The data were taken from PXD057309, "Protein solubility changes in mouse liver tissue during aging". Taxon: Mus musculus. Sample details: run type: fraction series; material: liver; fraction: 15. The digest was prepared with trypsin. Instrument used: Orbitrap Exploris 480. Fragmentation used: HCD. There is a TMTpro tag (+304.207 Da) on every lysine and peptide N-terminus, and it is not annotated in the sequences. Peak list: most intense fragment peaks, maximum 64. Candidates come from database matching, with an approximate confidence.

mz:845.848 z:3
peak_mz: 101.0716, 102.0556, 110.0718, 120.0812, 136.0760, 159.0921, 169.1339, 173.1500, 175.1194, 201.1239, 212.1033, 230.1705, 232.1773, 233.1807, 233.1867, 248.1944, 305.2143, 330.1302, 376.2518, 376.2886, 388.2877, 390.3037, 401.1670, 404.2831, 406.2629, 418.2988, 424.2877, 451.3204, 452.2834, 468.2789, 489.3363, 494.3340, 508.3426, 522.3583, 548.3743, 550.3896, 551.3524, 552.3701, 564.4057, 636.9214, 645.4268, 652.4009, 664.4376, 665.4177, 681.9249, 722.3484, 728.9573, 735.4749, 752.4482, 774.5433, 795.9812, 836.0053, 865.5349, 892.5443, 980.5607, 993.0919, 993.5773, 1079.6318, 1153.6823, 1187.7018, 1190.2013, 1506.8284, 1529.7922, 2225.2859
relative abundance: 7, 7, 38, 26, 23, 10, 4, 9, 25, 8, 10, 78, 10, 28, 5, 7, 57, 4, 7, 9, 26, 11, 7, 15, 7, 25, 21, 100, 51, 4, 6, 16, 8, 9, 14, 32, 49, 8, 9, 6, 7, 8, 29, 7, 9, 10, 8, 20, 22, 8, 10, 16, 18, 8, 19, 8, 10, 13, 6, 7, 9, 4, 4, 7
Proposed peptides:
1. FVIATSTKVDISDVK (confidence 99%)
Calculated mass: 2534.5141 Da
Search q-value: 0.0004
Protein match: Large ribosomal subunit protein eL6 (Rpl6, P47911)
Residues: 201-215
Taxon: Mus musculus
Observed mass: 2534.522 Da
Peaks accounted for: 451.3204 y1, 305.2143 cleaved tag, 452.2834 b1, 551.3524 b2, 550.3896 y2, 664.4376 b3, 120.0812 imm(F), 752.4482 y4, 424.2877 a1, 735.4749 b4, 980.5607 y6, 865.5349 y5, 836.0053 b10 2+, 1079.6318 y7, 993.5773 b13 2+, 892.5443 b11 2+, 201.1239 int IS, 993.0919 y13 2+, 728.9573 b8 2+, 665.4177 y3